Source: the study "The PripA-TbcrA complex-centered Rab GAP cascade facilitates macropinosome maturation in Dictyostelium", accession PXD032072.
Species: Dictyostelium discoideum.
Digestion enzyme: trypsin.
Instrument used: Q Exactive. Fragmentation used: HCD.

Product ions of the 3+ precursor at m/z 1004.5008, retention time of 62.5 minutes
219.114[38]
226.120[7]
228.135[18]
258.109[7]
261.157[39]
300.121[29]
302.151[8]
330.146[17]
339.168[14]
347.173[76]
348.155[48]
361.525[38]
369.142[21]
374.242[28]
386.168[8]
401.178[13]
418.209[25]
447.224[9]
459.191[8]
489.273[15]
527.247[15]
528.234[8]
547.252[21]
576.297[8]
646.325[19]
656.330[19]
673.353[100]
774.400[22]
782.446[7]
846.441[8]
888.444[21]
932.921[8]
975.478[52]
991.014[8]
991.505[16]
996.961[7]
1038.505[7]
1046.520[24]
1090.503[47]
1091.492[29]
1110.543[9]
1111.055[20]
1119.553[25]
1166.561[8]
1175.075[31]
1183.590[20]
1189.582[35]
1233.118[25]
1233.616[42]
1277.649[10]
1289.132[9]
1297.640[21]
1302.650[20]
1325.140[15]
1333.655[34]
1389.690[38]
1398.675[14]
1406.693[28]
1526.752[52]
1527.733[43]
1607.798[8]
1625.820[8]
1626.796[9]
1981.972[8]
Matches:
1. AQFAEVQEQLNQVHSLVDSNTPSDLNK (99%)
Modifications: none
Molecular formula: C128H203N37O47
Precursor error: +5.8 ppm
Cleavages seen: 20 of 26
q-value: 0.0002
Protein match: PH domain-containing protein DDB_G0275795 (DDB_G0275795, Q1ZXL0)
Location: 6-32
Taxon: Dictyostelium discoideum
Measured neutral mass: 3010.481 Da
Matched peaks: 219.114 -> FA internal, 228.135 -> VQ internal, 258.109 -> QE internal, 261.157 -> y2+, 300.121 -> PSD internal, 330.146 -> b3-NH3+, 347.173 -> b3+, 348.155 -> FAE internal, 374.242 -> y3+, 386.168 -> QEQ internal, 401.178 -> b4-NH3+, 418.209 -> b4+, 447.224 -> FAEV internal, 489.273 -> y4+, 527.247 -> PSDLN internal, 547.252 -> b5+, 576.297 -> y5+, 646.325 -> b6+, 656.330 -> y6-NH3+, 673.353 -> y6+, 774.400 -> y7+, 888.444 -> y8+, 975.478 -> y9+, 991.014 -> y18++, 1046.520 -> y19-NH3++, 1090.503 -> y10+, 1110.543 -> b20-H2O++, 1111.055 -> y20-NH3++, 1119.553 -> b20++, 1175.075 -> y21-NH3++, 1183.590 -> y21++, 1189.582 -> y11+, 1233.118 -> y22++, 1233.616 -> y22++ isotope, 1289.132 -> y23-NH3++, 1297.640 -> y23++, 1302.650 -> y12+, 1389.690 -> y13+, 1406.693 -> y25++, 1526.752 -> y14+, 1607.798 -> y15-H2O+, 1625.820 -> y15+